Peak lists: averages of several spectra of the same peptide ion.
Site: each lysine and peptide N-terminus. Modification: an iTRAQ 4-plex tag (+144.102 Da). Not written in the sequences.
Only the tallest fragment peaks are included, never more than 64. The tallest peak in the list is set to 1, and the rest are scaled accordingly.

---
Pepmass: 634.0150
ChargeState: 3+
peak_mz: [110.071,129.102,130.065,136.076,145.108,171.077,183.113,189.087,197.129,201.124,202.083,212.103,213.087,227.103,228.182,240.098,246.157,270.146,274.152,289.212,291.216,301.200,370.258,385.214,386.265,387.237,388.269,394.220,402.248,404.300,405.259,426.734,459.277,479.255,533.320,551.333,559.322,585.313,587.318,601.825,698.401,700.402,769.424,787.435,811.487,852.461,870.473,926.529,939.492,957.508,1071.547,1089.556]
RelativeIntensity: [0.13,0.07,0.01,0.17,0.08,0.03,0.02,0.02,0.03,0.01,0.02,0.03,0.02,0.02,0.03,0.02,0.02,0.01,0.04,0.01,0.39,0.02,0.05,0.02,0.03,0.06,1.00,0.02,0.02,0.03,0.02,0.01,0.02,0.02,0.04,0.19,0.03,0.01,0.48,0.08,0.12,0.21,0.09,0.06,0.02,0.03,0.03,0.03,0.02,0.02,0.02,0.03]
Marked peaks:
291.216	y1 +K
388.269	y2 +P
551.333	y3 +Y
698.401	y4 +F
811.487	y5 +L
274.152	b1 +E
387.237	b2 +L
587.318	b4 +AE
700.402	b5 +I
787.435	b6 +S
1089.556	b9 +TSN
370.258	y2-18
533.320	y3-18
769.424	b6-18
870.473	b7-18
957.508	b8-18
1071.547	b9-18
246.157	a1
559.322	a4
171.077	int(ST-18)
183.113	int(IS-18)
189.087	int(ST)
201.124	int(IS)
202.083	int(SN)
136.076	immonium Y
145.108	intact tag
Sequences that fit:
- ELAEISTSNLFYPK, 99%
Modified residues: only the fixed ones | Chemical formula: C82[13C]6H138N18[15N]2O26 | Calculated mass: 1899.0233 Da | Share of listed intensity explained: 81% | Bond coverage: 10 of 13 | Residues the ladder does not order: A3-E4, T7-N9

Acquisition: The biological material was derived from Plasmodium falciparum. Fragmented by HCD.